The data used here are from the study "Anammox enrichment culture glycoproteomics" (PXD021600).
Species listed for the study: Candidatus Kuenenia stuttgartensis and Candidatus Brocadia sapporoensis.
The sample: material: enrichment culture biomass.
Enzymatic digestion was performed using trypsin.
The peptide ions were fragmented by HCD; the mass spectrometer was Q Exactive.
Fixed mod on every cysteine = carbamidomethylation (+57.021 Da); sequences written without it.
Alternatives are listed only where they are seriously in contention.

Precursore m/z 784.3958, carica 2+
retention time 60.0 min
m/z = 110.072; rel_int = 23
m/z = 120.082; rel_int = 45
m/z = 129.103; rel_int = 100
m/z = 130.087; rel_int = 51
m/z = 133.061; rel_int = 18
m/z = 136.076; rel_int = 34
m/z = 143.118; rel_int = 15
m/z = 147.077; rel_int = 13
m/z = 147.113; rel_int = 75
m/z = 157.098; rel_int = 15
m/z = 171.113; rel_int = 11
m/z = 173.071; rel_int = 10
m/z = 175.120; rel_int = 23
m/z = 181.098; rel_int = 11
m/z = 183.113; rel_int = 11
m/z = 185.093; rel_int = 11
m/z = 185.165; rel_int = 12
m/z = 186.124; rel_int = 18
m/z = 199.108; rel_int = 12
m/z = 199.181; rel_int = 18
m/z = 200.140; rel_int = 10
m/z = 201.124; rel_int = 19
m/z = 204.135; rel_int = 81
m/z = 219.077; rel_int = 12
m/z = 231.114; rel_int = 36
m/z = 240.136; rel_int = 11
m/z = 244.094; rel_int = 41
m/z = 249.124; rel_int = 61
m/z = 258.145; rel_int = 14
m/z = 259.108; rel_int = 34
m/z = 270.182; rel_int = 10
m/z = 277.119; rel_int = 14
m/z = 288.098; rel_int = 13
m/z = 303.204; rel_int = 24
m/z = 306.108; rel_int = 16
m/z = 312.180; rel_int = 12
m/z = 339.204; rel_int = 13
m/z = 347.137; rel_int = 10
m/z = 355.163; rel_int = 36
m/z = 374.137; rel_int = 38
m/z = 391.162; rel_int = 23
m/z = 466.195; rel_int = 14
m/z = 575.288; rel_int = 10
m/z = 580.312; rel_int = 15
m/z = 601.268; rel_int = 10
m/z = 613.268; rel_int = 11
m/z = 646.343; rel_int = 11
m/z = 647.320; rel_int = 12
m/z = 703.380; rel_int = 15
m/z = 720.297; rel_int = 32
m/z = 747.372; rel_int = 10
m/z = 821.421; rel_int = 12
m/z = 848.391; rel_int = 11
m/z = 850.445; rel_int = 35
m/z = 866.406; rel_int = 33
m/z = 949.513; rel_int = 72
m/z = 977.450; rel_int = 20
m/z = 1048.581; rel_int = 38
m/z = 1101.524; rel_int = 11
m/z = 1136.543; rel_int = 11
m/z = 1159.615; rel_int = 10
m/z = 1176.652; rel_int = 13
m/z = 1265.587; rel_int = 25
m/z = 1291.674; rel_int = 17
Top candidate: EFDQVVFRDEVGK [0.99]
Molecular formula: C70H106N18O23
Theoretical neutral mass: 1566.7678 Da
Matched intensity: 60%
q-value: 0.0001
Protein match: Peptidyl-prolyl cis-trans isomerase C (Rotamase C) (ppiC, Q1Q6H8)
Protein's organism: Kuenenia stuttgartiensis
Measured neutral mass: 1566.777 Da
Residues the ladder does not order: E1-F2, R8-D9
Marked peaks:
147.113 y1+
204.135 y2+
303.204 y3+
703.380 y6+
850.445 y7+
949.513 y8+
1048.581 y9+
1176.652 y10+
1291.674 y11+
646.343 y11++
277.119 b2+
1136.543 b9+
1265.587 b10+
129.103 y1-H2O+
130.087 y1-NH3+
186.124 y2-H2O+
1159.615 y10-NH3+
580.312 y10-NH3++
259.108 b2-H2O+
374.137 b3-H2O+
601.268 b5-H2O+
848.391 b7-NH3+
249.124 a2+
157.098 int(VG)
244.094 int(DQ)
391.162 int(FDQ)
120.082 imm. F